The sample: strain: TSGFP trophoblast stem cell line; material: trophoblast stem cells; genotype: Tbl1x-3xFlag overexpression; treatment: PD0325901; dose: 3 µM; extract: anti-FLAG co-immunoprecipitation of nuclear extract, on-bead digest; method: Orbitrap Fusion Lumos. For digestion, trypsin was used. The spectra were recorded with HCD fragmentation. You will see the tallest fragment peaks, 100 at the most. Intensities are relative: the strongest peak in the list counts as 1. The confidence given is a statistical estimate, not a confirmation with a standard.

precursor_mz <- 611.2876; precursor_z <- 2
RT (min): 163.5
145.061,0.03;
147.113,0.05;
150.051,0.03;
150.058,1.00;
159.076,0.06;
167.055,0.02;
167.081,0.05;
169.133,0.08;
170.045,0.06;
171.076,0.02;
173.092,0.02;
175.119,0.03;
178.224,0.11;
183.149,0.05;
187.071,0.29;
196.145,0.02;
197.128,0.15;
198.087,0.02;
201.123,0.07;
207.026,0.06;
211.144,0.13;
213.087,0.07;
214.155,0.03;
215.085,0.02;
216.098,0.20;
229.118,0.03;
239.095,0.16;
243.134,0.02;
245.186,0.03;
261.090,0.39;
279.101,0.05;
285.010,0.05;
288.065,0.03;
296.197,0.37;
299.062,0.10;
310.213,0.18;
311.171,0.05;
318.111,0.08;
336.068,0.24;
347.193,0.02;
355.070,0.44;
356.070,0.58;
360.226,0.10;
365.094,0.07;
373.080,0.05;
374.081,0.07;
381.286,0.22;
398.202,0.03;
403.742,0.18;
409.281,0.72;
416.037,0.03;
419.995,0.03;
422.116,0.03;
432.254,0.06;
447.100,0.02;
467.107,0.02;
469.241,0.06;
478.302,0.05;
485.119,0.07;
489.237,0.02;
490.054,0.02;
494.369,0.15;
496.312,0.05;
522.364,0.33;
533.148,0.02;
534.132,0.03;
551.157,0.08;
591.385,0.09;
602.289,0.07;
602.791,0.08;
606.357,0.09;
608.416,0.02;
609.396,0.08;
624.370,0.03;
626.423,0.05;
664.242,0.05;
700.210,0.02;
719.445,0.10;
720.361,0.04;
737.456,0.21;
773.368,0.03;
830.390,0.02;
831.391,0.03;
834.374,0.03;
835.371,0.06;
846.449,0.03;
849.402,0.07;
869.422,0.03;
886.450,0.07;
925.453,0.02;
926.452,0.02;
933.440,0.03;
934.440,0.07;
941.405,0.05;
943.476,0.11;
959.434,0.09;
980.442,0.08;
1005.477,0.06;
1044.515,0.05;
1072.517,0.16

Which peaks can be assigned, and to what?
y1 = 150.058 | y2 = 279.101 | y4 = 485.119 | y6 = 700.210 | b2 = 211.144 | b3 = 310.213 | b4 = 409.281 | b5 = 522.364 | b6 = 609.396 | b7 = 737.456 | b8 = 886.450 | b9 = 943.476 | b10 = 1072.517 | y2-H2O = 261.090 | y3-H2O = 318.111 | y4-H2O = 467.107 | b6-H2O = 591.385 | b7-H2O = 719.445 | b8-NH3 = 869.422 | b9-NH3 = 926.452 | a2 = 183.149 | a4 = 381.286 | a5 = 494.369 | a10 = 1044.515 | internal-GE-CO = 159.076 | internal-PV-CO = 169.133 | internal-GE = 187.071 | internal-PV = 197.128 | internal-SQ-H2O = 198.087 | internal-IS = 201.123 | internal-C[Methylthio]G = 207.026 | internal-SQ = 216.098 | internal-PVV = 296.197 | internal-C[Methylthio]GE = 336.068 | internal-SQC[Methylthio] = 365.094 | internal-SQC[Methylthio]G = 422.116 | internal-PVVIS = 496.312 | internal-PVVISQ = 624.370

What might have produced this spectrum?
LPVVISQC[Methylthio]GEM, probability 0.99

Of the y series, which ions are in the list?
y1, y2, y4 and y6.

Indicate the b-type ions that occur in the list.
b2, b3, b4, b5, b6, b7, b8, b9 and b10.

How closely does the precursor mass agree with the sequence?
The expected m/z is 611.2874, making the error +0.3 ppm.

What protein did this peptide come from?
Peptidyl-prolyl cis-trans isomerase (Q3UWH9), residues 167 to 177 (not unique: other genes encoding it, 1).